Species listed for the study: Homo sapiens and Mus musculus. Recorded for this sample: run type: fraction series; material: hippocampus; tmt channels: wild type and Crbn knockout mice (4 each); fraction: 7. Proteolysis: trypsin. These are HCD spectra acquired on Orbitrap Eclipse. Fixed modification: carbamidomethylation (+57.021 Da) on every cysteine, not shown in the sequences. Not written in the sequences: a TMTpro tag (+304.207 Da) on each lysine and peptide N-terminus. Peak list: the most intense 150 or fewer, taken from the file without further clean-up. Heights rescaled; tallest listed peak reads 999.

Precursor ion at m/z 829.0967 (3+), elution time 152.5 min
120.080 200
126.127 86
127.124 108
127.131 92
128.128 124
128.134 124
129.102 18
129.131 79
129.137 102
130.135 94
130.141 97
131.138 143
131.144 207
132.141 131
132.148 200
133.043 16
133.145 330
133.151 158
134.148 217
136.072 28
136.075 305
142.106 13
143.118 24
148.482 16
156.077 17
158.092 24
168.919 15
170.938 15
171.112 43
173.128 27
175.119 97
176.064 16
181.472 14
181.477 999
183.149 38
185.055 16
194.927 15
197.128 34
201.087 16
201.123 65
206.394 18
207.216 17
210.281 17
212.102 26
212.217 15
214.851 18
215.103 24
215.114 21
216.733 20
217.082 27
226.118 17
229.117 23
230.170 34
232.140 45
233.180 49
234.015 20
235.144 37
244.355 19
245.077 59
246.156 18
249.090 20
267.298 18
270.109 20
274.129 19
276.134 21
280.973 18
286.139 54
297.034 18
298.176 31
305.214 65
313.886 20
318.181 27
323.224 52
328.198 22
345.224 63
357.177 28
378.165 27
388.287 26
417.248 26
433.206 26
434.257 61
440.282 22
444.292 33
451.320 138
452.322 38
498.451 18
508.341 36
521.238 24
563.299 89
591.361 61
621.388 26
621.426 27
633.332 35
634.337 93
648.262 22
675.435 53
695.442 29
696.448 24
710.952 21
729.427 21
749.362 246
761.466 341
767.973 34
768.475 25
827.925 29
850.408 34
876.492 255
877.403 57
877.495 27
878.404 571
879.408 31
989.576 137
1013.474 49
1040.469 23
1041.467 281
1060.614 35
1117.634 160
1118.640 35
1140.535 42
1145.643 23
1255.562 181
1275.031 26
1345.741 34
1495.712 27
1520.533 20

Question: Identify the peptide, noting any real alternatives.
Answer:
1. EEADEYVDIGALN(deam)GIFVLGR [99%]

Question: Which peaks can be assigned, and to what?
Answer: b5 878.404, y7 761.466, reporter 133.145, immonium Y 136.075, b6 1041.467, y8 876.492, b4 749.362, reporter 134.148, reporter 131.144, immonium F 120.080, reporter 132.148, b8 1255.562, y11 1117.634, reporter 133.151, reporter 131.138, y9 989.576, reporter 132.141, reporter 128.128, reporter 128.134, reporter 127.124, reporter 129.137, reporter 130.141, y1 175.119, reporter 130.135, b3 634.337, reporter 127.131, b2 563.299, reporter 126.127, reporter 129.131, tag ion 305.214, internal DI-28 201.123, y3 345.224, b1 434.257, y5 591.361, internal DE 245.077, internal DIG 286.139, a6 1013.474, y2 232.140, internal IG 171.112, b7 1140.535, y11 13C 1118.640, y10 1060.614, a5 850.408, y13 1345.741, y4 444.292, b5 13C 879.408, internal DIGA 357.177, internal YVD 378.165, internal GIF 318.181, y8 13C 877.495, internal DE-28 217.082, internal GIFV 417.248, internal N(deam)GIF 433.206, internal IG-28 143.118, internal VD 215.103, y1-17 158.092, internal DI 229.117, y3-17 328.198, y2-17 215.114, internal EA 201.087